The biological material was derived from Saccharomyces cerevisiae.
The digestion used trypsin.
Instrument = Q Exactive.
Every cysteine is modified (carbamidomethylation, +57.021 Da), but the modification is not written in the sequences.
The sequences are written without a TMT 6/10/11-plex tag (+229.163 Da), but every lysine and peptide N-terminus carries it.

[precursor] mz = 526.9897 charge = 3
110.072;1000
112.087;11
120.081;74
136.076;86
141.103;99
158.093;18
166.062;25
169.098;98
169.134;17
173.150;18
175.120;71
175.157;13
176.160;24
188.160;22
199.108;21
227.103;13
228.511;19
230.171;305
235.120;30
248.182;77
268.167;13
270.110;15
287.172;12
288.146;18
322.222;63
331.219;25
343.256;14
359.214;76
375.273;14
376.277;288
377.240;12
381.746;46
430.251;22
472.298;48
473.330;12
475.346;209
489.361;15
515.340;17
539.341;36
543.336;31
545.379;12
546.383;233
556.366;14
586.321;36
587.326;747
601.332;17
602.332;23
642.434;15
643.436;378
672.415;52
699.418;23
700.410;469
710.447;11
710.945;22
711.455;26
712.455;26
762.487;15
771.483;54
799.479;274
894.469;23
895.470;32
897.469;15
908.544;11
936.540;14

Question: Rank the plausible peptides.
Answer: ELDIVHPAVK [99%]

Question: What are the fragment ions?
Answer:
ion	m/z
immonium H	110.072
int(PA-CO)	141.103
int(PA)	169.098
tag ion	230.171
int(HP)	235.120
int(PAV)	268.167
y4++	322.222
a1	331.219
b1	359.214
y1	376.277
b2	472.298
y2	475.346
y3	546.383
b3	587.326
y4	643.436
a4	672.415
b4	700.410
a5	771.483
b5	799.479
a6	908.544
b6	936.540

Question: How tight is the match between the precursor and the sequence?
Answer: The calculated value is m/z 526.9922, and the resulting error is -4.7 ppm.